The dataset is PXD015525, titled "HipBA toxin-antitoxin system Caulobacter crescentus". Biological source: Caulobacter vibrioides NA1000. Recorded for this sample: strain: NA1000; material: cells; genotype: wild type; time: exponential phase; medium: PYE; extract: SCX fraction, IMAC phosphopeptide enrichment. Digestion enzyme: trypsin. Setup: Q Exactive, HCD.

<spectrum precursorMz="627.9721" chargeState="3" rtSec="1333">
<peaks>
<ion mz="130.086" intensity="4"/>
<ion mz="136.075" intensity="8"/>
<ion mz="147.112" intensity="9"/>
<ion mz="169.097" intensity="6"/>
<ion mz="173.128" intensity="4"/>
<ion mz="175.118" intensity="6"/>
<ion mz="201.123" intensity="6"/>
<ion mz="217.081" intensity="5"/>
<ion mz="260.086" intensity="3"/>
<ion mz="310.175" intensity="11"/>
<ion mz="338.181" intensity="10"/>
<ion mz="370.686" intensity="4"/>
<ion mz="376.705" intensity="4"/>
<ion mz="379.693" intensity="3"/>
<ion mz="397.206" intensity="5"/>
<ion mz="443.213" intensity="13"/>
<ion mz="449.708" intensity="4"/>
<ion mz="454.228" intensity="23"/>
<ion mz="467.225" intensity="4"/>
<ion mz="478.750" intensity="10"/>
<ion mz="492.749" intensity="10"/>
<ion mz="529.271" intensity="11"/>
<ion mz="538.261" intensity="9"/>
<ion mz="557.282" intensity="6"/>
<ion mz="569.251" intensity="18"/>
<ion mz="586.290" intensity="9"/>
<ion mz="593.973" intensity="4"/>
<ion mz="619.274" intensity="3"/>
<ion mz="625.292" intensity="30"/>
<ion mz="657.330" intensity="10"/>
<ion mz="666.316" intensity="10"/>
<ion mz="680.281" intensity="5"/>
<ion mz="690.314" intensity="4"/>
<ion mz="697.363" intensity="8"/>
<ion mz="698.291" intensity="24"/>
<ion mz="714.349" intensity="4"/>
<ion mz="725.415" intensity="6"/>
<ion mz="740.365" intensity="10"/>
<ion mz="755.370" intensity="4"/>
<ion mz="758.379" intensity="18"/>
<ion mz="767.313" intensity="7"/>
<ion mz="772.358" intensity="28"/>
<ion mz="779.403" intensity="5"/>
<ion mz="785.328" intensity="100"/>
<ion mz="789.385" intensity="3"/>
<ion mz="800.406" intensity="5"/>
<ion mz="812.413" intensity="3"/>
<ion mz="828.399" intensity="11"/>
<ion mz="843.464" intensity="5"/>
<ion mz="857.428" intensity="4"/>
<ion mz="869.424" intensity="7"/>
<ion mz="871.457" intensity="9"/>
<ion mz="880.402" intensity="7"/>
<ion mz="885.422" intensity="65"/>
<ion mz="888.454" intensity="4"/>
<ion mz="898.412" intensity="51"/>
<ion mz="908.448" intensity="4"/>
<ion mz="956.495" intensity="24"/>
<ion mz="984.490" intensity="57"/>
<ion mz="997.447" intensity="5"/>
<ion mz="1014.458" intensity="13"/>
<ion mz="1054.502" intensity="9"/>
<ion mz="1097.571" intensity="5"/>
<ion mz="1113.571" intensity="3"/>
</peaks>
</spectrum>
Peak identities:
147.11 y1+ +K
310.18 y2+ +Y
397.21 y3+ +S
454.23 y4+ +G
569.25 y5+ +D
698.29 y6+ +E
785.33 y7+ +S
898.41 y8+ +L
449.71 y8++
1054.50 y10+ +GV
755.37 y14++
869.42 y16++ +DL
260.09 b3+ +GSD
529.27 b5+ +LR
697.36 b7+ +PA
828.40 b8+ +M
885.42 b9+ +G
443.21 b9++
984.49 b10+ +V
492.75 b10++
1097.57 b11+ +L
657.33 b13++ +SE
130.09 y1-NH3+
680.28 y6-H2O+
767.31 y7-H2O+
880.40 y8-H2O+
800.41 a8+
857.43 a9+
956.50 a10+
169.10 internal PA
173.13 internal LS-CO
201.12 internal LS
217.08 internal SE
136.08 Imm-Y
Likeliest peptide: GSDLRPAMGVLSEDGSYK
P(correct): 0.99
Not ruled out: nothing close
Share of listed intensity explained: 69% | Backbone bonds with an ion: 15 of 17 | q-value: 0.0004 | Organism: Caulobacter vibrioides | Measured neutral mass: 1880.894 Da | Stretches of unproven order: G1-S2, P6-A7